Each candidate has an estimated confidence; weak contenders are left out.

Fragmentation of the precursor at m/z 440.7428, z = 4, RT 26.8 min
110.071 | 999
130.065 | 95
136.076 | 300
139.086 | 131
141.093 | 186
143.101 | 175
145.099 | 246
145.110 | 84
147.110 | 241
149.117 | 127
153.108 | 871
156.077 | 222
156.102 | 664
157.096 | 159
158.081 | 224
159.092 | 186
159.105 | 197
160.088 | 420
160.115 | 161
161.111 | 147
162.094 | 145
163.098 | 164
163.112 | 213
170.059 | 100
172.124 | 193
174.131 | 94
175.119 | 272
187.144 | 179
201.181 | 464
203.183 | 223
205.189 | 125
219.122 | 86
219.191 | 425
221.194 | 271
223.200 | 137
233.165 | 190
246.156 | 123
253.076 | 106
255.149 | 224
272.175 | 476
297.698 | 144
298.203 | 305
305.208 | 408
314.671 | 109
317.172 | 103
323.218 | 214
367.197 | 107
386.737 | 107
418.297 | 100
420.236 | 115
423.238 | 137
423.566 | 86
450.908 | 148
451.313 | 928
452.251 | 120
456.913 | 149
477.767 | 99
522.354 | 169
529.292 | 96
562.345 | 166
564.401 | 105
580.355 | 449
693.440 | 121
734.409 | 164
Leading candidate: [+304.2054]-M[+15.9949]VGDFEGK[+304.2054]PR [high, 85%]
Modified residues: an iTRAQ 8-plex tag on the N-terminus, oxidation on M1 and an iTRAQ 8-plex tag on K8; Molecular formula: C63[13C]14H126N20[15N]2O22S; Cleavages seen: 3 of 9; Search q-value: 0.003; Residues the ladder does not order: V2-K8
Matched peaks: y1 175.12 | y2-NH3 255.15 | y2 272.18 | b1 452.25

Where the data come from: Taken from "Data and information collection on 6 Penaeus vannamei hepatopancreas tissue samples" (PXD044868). Organism of origin: Penaeus vannamei. Conditions of this sample: material: hepatopancreas; treatment: white spot syndrome virus infection; time: 12 h post infection. Digestion enzyme: trypsin. MS/MS acquired on Q Exactive HF.